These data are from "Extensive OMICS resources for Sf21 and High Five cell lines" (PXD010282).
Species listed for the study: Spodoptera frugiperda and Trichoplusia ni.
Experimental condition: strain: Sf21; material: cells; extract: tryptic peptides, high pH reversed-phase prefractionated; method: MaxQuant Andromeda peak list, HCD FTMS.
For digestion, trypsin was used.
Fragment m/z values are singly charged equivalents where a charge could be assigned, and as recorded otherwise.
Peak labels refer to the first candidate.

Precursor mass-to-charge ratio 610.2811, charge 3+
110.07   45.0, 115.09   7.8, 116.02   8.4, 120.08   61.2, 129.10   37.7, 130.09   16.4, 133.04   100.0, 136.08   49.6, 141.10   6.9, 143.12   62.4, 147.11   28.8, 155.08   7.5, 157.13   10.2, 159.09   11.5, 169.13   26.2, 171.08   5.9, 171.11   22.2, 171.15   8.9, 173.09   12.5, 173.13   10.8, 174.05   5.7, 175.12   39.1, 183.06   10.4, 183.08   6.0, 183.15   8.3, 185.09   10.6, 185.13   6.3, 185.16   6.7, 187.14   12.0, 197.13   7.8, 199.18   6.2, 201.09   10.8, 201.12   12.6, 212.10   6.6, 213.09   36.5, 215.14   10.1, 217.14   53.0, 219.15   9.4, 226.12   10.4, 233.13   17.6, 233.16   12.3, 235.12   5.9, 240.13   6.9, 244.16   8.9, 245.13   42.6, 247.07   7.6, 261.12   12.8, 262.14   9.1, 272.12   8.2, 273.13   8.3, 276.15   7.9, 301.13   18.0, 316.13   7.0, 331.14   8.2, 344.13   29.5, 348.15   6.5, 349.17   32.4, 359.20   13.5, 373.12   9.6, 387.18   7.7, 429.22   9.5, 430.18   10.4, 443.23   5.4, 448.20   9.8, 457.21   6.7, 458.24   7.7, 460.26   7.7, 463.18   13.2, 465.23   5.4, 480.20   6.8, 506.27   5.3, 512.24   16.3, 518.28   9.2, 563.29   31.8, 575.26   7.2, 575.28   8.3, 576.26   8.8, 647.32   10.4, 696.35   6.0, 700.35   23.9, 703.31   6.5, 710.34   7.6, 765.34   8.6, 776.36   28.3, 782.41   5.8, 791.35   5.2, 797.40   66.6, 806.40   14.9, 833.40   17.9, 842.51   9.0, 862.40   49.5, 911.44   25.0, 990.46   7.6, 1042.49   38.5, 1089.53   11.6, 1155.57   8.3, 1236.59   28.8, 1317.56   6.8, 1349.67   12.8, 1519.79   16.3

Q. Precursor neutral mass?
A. 1827.821 Da = 3 × (m/z − 1.00728).

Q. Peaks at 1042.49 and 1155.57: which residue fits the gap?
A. The two peaks differ by 113.08; this matches leucine or isoleucine (L/I), residue mass 113.08.

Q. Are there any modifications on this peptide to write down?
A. Yes, the peptide carries carbamidomethylation on C3.

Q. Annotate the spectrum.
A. y1 (175.12) | y3 (359.20) | y4 (506.27) | y5 (563.29) | y6 (700.35) | y7 (797.40) | y8 (911.44) | y9 (1042.49) | y10 (1155.57) | b2 (171.11) | b3 (331.14) | a2 (143.12) | int(PDM) (344.13) | int(C(cam)PD) (373.12) | int(PDMI) (457.21) | H immonium (110.07) | F immonium (120.08) | C(cam) immonium (133.04)

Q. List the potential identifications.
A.
1. GIC(cam)PDMIMNPHGFPSR - 99%

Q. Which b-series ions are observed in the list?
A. b2 and b3.

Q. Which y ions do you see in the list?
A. y1, y3, y4, y5, y6, y7, y8, y9 and y10.

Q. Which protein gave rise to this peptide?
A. DNA-directed RNA polymerase subunit beta (LOC118266689, A0A2H1VAK1, Spodoptera frugiperda), residues 924 to 939; it is shared, with other genes numbering 1.